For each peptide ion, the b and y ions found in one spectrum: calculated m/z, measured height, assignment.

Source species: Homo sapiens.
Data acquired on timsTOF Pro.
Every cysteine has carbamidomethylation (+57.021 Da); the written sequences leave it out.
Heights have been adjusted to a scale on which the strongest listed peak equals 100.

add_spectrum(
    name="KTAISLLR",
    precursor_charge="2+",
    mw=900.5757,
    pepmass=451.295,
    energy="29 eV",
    data={288.20: (25, "y2"), 401.29: (16, "y3"), 488.32: (28, "y4"), 601.40: (19, "y5"), 672.44: (100, "y6"), 727.47: (14, "b7"), 773.49: (78, "y7")}
)

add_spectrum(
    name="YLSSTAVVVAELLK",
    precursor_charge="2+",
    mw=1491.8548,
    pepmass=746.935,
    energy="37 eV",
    data={364.19: (100, "b3"), 373.28: (21, "y3"), 573.36: (60, "y5"), 672.43: (56, "y6"), 771.50: (47, "y7"), 870.57: (35, "y8"), 920.51: (37, "b9"), 941.60: (31, "y9"), 1042.65: (31, "y10"), 1129.68: (30, "y11"), 1216.71: (39, "y12")}
)

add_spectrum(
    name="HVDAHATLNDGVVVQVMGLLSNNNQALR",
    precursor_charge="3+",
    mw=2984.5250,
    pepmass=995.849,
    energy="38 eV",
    data={487.30: (52, "y4"), 601.34: (91, "y5"), 615.80: (74, "b12^2"), 631.29: (28, "b6"), 665.33: (100, "b13^2"), 665.85: (37, "y12^2"), 714.87: (47, "b14^2"), 715.38: (42, "y13^2"), 715.38: (29, "y6"), 732.34: (22, "b7"), 778.89: (59, "b15^2"), 828.43: (39, "b16^2"), 828.95: (66, "y15^2"), 829.43: (78, "y7"), 893.95: (62, "b17^2"), 916.46: (22, "y8"), 922.46: (50, "b18^2"), 979.00: (40, "b19^2"), 1029.54: (19, "y9"), 1035.54: (44, "b20^2"), 1079.06: (37, "b21^2"), 1199.65: (16, "y11"), 1230.59: (4, "b12"), 1329.65: (36, "b13"), 1330.69: (4, "y12"), 1429.76: (37, "y13"), 1556.78: (19, "b15")}
)

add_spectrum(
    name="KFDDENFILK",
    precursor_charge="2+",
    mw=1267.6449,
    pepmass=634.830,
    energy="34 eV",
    data={276.17: (79, "b2"), 373.28: (7, "y3"), 506.22: (35, "b4"), 749.31: (60, "b6"), 763.43: (86, "y6"), 896.38: (44, "b7"), 993.49: (100, "y8"), 1009.46: (71, "b8"), 1122.55: (14, "b9"), 1140.56: (49, "y9")}
)

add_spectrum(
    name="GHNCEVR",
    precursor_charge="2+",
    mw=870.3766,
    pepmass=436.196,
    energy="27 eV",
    data={274.19: (22, "y2"), 309.13: (13, "b3"), 469.16: (9, "b4"), 563.26: (16, "y4"), 598.20: (12, "b5"), 677.30: (100, "y5")}
)

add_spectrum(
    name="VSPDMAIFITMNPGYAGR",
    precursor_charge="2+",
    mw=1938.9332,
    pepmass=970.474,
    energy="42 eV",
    data={399.19: (77, "b4"), 530.23: (63, "b5"), 601.27: (100, "b6"), 620.32: (60, "y6"), 714.35: (79, "b7"), 734.36: (64, "y7"), 861.42: (55, "b8"), 865.40: (42, "y8"), 966.45: (28, "y9"), 974.50: (57, "b9"), 1075.55: (77, "b10"), 1079.53: (75, "y10"), 1226.60: (91, "y11"), 1339.68: (68, "y12"), 1410.72: (81, "y13")}
)

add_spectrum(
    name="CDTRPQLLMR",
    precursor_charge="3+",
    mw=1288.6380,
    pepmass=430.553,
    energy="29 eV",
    data={306.16: (64, "y2"), 379.22: (100, "y6^2"), 419.24: (62, "y3"), 507.80: (71, "y8^2"), 532.33: (60, "y4"), 533.21: (83, "b4"), 565.31: (66, "y9^2"), 630.27: (35, "b5"), 660.39: (37, "y5"), 757.44: (78, "y6")}
)

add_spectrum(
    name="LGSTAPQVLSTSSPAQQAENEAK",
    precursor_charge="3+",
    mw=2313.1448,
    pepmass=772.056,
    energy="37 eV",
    data={347.19: (26, "y3"), 395.19: (43, "y7^2"), 430.23: (20, "b5"), 461.24: (18, "y4"), 543.26: (67, "y10^2"), 586.78: (24, "y11^2"), 590.28: (30, "y5"), 655.34: (17, "b7"), 661.32: (43, "y6"), 754.41: (28, "b8"), 789.37: (37, "y7"), 867.49: (21, "b9"), 917.43: (100, "y8"), 942.97: (22, "y18^2"), 954.53: (11, "b10"), 978.49: (7, "y19^2"), 988.47: (22, "y9"), 1055.57: (9, "b11"), 1085.52: (34, "y10"), 1172.55: (8, "y11"), 1229.64: (22, "b13"), 1259.59: (13, "y12")}
)

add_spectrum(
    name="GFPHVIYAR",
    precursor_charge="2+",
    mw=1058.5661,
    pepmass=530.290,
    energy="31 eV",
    data={409.22: (32, "y3"), 439.21: (16, "b4"), 522.30: (35, "y4"), 621.37: (100, "y5"), 758.43: (24, "y6"), 855.48: (40, "y7")}
)

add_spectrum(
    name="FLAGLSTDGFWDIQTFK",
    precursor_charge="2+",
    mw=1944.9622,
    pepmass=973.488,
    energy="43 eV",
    data={389.22: (45, "b4"), 502.30: (46, "b5"), 523.29: (58, "y4"), 589.33: (46, "b6"), 636.37: (17, "y5"), 690.38: (47, "b7"), 805.41: (43, "b8"), 862.43: (73, "b9"), 937.48: (24, "y7"), 1141.57: (34, "y9"), 1256.59: (50, "y10"), 1357.64: (68, "y11"), 1444.67: (51, "y12"), 1614.78: (15, "y14"), 1685.82: (100, "y15")}
)